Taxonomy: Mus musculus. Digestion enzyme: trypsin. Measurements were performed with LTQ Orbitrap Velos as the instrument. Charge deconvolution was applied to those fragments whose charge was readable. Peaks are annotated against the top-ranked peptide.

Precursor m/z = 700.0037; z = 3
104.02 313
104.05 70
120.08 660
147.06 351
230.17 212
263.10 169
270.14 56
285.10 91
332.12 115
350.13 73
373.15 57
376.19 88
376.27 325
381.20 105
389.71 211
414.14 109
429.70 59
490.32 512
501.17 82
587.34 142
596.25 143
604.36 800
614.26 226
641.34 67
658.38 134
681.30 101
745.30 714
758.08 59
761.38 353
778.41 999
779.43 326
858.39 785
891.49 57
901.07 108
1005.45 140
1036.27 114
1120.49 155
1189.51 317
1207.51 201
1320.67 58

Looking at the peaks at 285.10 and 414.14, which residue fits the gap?
Delta = 129.04; match: glutamate (E) (residue mass 129.04).

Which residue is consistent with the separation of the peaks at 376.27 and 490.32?
The interval measures 114.05 and matches asparagine (N), residue mass 114.04.

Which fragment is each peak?
376.27	y1
490.32	y2
604.36	y3
778.41	y4
389.71	y4(2+)
891.49	y5
285.10	b2
414.14	b3
501.17	b4
614.26	b5
745.30	b6
858.39	b7
429.70	b7(2+)
1005.45	b8
1120.49	b9
1207.51	b10
587.34	y3-17
761.38	y4-17
381.20	y4-17(2+)
596.25	b5-18
681.30	b6-64
1189.51	b10-18
263.10	internal-FD
376.19	internal-LFD
104.05	imm(M)
120.08	imm(F)
230.17	tag ion

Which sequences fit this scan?
  M[Oxidation]HESLMLFDSIC[Propionamide]NNK[TMT6plex] (very strong, 99%)

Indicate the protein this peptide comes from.
Guanine nucleotide-binding protein G(o) subunit alpha (Gnao1, P18872), residues 244 to 258.